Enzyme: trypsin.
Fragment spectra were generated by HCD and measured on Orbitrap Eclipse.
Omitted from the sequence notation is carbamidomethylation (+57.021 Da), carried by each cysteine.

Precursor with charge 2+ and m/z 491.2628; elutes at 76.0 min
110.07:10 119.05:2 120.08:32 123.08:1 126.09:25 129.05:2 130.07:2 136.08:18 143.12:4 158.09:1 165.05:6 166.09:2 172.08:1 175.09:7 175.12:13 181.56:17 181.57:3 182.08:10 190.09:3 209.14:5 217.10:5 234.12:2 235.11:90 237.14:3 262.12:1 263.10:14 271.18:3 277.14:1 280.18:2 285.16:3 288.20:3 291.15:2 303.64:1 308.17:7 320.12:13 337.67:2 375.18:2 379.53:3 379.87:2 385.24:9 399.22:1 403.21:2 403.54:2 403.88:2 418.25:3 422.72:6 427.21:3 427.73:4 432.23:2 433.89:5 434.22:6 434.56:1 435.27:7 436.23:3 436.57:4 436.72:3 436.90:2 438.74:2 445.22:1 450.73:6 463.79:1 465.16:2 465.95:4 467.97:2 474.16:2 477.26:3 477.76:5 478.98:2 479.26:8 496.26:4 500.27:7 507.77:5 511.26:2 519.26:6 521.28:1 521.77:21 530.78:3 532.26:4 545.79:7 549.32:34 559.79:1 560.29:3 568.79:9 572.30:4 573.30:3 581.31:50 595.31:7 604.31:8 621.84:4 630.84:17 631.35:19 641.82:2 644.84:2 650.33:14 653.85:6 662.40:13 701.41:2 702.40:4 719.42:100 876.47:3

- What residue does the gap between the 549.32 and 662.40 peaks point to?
  Observed difference: 113.08. Matching residue: leucine or isoleucine (L/I). Residue mass: 113.08.

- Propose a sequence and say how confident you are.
  DFGLNFLR, 99%

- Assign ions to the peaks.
    175.12 y1
  288.20 y2
  435.27 y3
  549.32 y4
  662.40 y5
  719.42 y6
  263.10 b2
  320.12 b3
  158.09 y1-NH3
  271.18 y2-NH3
  418.25 y3-NH3
  702.40 y6-NH3
  235.11 a2
  234.12 internal NF-CO
  262.12 internal NF
  285.16 internal GLN
  432.23 internal FGLN
  120.08 immonium F

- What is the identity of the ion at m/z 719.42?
  The peak at m/z 719.42 is the ion y6, which here means the last 6 residues (GLNFLR), charge 1+.

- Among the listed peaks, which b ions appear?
  b2 and b3.

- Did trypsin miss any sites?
  Count: 0.